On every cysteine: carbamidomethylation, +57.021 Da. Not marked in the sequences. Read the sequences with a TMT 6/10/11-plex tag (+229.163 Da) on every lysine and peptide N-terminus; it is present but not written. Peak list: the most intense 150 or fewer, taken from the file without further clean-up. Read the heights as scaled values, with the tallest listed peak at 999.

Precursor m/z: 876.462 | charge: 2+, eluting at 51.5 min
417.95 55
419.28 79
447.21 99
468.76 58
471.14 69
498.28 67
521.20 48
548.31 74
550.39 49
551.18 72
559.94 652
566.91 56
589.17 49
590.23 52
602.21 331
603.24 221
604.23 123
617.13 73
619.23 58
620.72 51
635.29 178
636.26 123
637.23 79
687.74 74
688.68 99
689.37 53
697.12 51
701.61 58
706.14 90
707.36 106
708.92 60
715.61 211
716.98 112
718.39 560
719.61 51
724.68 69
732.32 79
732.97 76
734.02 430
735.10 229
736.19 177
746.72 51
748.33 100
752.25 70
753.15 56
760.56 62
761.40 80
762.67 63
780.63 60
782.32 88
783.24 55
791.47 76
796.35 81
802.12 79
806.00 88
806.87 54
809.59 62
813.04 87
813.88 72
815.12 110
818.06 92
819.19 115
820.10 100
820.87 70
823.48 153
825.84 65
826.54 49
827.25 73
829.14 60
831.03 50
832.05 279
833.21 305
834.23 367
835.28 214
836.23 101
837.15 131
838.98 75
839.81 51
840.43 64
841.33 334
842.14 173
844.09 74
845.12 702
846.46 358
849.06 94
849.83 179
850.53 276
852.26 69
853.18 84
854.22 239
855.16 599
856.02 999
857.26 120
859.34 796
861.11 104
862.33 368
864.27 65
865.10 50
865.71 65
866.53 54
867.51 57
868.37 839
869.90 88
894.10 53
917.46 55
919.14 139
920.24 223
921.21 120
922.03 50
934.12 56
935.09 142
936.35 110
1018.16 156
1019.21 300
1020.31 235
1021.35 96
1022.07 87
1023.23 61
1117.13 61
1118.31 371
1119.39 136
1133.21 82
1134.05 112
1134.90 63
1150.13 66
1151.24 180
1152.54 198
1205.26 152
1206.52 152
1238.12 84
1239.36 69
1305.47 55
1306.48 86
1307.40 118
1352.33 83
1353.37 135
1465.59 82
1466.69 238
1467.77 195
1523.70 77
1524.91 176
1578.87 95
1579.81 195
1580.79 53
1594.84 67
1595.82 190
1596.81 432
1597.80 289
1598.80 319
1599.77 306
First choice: GCTSVVTSESNIIR - 0.90
Elemental formula: C69[13C]4H127N20[15N]O26S
Calculated monoisotopic mass: 1750.9086 Da
Intensity explained: 9%
Bonds covered: 6 of 13
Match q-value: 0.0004
Neutral mass: 1750.909 Da
Order taken from the database: T3-S4, T7-E9, S10-R14
Labelled peaks:
* 447.21 = b2
* 602.21 = y5
* 617.13 = b4-18
* 635.29 = b4
* 706.14 = a5
* 734.02 = b5
* 735.10 = b5 iso1
* 815.12 = b6-18
* 833.21 = b6
* 919.14 = y8
* 1305.47 = y12
* 1465.59 = y13

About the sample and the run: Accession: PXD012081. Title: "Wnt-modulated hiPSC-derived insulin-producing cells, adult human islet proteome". Source species: Homo sapiens. Sample conditions: run type: fraction series; material: hiPSC-derived pancreatic endocrine cells and adult pancreatic islets (mixed in TMT pool); extract: basic pH reversed-phase peptide fraction. Digestion: trypsin. Data were collected with CID fragmentation on Orbitrap Fusion. Low-resolution MS/MS; allow 0.5 m/z on fragment masses.